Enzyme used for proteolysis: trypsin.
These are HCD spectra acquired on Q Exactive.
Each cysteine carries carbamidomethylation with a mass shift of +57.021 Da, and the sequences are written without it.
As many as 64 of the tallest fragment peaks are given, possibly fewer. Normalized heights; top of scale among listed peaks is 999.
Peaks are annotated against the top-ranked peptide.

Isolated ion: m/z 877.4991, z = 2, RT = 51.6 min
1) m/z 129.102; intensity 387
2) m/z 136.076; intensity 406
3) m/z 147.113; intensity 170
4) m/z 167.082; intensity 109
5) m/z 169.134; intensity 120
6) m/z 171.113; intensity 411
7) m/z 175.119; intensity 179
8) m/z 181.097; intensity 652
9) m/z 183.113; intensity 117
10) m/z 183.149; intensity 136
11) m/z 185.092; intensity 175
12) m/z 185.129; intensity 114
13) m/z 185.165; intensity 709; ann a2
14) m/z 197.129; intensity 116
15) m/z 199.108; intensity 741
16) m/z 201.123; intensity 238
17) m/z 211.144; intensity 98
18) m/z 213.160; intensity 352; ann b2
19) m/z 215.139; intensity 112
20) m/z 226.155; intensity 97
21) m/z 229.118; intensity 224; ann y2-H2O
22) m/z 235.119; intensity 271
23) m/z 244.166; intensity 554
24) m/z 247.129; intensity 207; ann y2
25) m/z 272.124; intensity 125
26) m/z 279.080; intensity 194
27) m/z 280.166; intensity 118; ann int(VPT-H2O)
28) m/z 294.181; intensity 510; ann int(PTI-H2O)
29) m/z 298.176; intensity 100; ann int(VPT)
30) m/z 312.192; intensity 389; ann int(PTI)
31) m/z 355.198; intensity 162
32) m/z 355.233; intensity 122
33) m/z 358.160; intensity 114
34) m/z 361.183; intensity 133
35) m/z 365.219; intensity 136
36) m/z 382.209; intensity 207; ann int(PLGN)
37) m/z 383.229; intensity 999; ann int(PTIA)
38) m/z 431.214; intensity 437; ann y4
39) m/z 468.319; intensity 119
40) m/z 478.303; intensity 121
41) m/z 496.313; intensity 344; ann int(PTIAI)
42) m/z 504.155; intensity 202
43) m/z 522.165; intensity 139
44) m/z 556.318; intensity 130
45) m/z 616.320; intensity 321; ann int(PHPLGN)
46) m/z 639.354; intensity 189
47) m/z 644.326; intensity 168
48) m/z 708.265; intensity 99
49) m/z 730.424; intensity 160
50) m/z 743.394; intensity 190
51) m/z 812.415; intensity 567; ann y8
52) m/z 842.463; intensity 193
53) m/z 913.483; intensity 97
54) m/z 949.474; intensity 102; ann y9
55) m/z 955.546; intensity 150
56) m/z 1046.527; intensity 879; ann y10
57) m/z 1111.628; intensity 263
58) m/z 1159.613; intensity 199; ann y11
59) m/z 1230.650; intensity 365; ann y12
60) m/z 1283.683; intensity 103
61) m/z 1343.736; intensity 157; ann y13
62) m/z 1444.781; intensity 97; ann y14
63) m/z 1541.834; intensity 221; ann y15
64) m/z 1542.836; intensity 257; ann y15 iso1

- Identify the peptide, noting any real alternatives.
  {"IVPTIAIPHPLGNPSLD": "99%"}